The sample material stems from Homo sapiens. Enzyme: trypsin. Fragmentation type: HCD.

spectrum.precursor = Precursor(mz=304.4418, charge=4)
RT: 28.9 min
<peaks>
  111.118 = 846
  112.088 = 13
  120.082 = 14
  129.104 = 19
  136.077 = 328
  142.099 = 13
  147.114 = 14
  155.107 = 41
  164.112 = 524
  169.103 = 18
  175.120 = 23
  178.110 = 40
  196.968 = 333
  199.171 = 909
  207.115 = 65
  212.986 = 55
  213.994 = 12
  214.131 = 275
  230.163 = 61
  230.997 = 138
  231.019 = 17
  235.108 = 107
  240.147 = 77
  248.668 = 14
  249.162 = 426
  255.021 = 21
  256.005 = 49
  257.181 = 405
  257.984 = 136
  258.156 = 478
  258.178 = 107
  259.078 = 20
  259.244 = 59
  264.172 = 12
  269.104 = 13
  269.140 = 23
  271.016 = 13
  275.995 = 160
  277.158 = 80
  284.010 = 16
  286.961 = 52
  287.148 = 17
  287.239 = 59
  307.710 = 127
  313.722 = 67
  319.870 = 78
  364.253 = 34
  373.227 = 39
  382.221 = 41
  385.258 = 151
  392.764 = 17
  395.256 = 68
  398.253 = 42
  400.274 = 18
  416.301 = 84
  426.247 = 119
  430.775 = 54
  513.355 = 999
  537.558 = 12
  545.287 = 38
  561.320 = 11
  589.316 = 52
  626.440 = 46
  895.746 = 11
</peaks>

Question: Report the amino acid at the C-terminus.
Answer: The residue is lysine (K).

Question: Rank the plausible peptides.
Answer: RTPAYIPIRK - 99%

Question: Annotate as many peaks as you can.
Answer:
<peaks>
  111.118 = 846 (?)
  112.088 = 13 (imm(R-NH3))
  120.082 = 14 (?)
  129.104 = 19 (y1-H2O)
  136.077 = 328 (imm(Y))
  142.099 = 13 (?)
  147.114 = 14 (y1)
  155.107 = 41 (?)
  164.112 = 524 (?)
  169.103 = 18 (b3-H2O++)
  175.120 = 23 (?)
  178.110 = 40 (b3++)
  196.968 = 333 (?)
  199.171 = 909 (?)
  207.115 = 65 (?)
  212.986 = 55 (?)
  213.994 = 12 (?)
  214.131 = 275 (?)
  230.163 = 61 (a2)
  230.997 = 138 (?)
  231.019 = 17 (?)
  235.108 = 107 (?)
  240.147 = 77 (b2-H2O)
  248.668 = 14 (y4-NH3++)
  249.162 = 426 (?)
  255.021 = 21 (?)
  256.005 = 49 (?)
  257.181 = 405 (y4++)
  257.984 = 136 (?)
  258.156 = 478 (b2)
  258.178 = 107 (?)
  259.078 = 20 (?)
  259.244 = 59 (?)
  264.172 = 12 (?)
  269.104 = 13 (?)
  269.140 = 23 (?)
  271.016 = 13 (?)
  275.995 = 160 (?)
  277.158 = 80 (?)
  284.010 = 16 (?)
  286.961 = 52 (?)
  287.148 = 17 (?)
  287.239 = 59 (?)
  307.710 = 127 (?)
  313.722 = 67 (y5++)
  319.870 = 78 (y8+++)
  364.253 = 34 (?)
  373.227 = 39 (?)
  382.221 = 41 (?)
  385.258 = 151 (?)
  392.764 = 17 (?)
  395.256 = 68 (y6++)
  398.253 = 42 (a4)
  400.274 = 18 (?)
  416.301 = 84 (y3)
  426.247 = 119 (b4)
  430.775 = 54 (y7++)
  513.355 = 999 (y4)
  537.558 = 12 (?)
  545.287 = 38 (?)
  561.320 = 11 (a5)
  589.316 = 52 (b5)
  626.440 = 46 (y5)
  895.746 = 11 (?)
</peaks>

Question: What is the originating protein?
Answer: Procollagen galactosyltransferase 1 (COLGALT1, Q8NBJ5), residues 213 to 222.

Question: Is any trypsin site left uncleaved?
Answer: Missed sites: 2, after R1 and R9.